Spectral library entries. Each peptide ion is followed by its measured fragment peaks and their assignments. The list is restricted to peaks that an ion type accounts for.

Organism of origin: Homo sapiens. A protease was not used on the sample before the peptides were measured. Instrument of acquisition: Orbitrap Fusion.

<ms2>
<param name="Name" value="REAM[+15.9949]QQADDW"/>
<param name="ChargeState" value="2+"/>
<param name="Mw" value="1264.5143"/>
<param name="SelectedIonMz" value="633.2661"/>
<m_z>101.071 159.092 205.097 286.152 302.099 302.115 316.645 320.125 329.193 340.162 357.189 372.161 380.674 440.227 504.225 568.284 696.344 732.348 760.342 767.382 803.381 814.349 831.380 882.409 929.385 946.403 997.432 1044.400 1061.434</m_z>
<intensity>4 38 37 3 5 9 14 29 5 13 10 5 5 7 35 11 19 16 34 14 20 2 20 67 2 32 100 5 55</intensity>
<label>"immonium Q" "immonium W" "y1" "b2" "internal-ADD" "y2-H2O" "b5^2+" "y2" "a3" "b3-NH3" "b3" "b6-NH3^2+" "b6^2+" "b4-CH4SO" "b4" "b5-CH4SO" "b6-CH4SO" "a6" "b6" "b7-CH4SO" "a7" "b7-NH3" "b7" "b8-CH4SO" "b8-NH3" "b8" "b9-CH4SO" "b9-NH3" "b9"</label>
</ms2>
Assignment confidence: firm, 99%

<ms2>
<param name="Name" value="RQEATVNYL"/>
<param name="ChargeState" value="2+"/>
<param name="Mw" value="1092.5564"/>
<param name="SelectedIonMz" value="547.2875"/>
<m_z>102.055 132.102 136.076 173.092 250.119 278.114 293.651 295.166 386.216 414.212 457.252 481.739 485.249 558.302 568.284 586.295 657.370 667.355 685.365 771.414 782.381 799.407 934.476 962.473</m_z>
<intensity>2 4 51 4 9 1 2 8 1 5 2 5 9 8 22 34 26 2 25 23 9 100 19 8</intensity>
<label>"immonium E" "y1" "immonium Y" "internal-AT" "internal-NY-CO" "internal-NY" "b5^2+" "y2" "a3" "b3" "a4" "b8^2+" "b4" "a5" "b5-H2O" "b5" "a6" "b6-H2O" "b6" "a7" "b7-NH3" "b7" "a8" "b8"</label>
</ms2>
Assignment confidence: firm, 99%

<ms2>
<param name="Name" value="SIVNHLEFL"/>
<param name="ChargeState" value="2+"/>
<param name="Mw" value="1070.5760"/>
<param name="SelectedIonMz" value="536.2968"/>
<m_z>102.055 110.071 120.081 132.102 173.129 201.124 223.156 243.134 251.150 252.110 279.171 351.178 362.183 365.194 380.193 464.262 494.236 523.300 533.283 551.295 636.385 658.356 664.379 765.425 772.397 776.393 793.421 871.464 912.494 940.485</m_z>
<intensity>4 15 67 23 100 16 8 5 16 14 20 37 10 11 8 20 13 15 4 27 9 6 26 7 5 6 50 12 4 7</intensity>
<label>"immonium E" "immonium H" "immonium F" "y1" "a2" "b2" "internal-HL-CO" "internal-LE" "internal-HL" "internal-NH" "y2" "internal-VNH" "internal-HLE-H2O" "internal-NHL" "internal-HLE" "internal-IVNH" "internal-NHLE" "a5" "b5-H2O" "b5" "a6" "y5" "b6" "a7" "y6" "b7-NH3" "b7" "y7" "a8" "b8"</label>
</ms2>
Assignment confidence: firm, 99%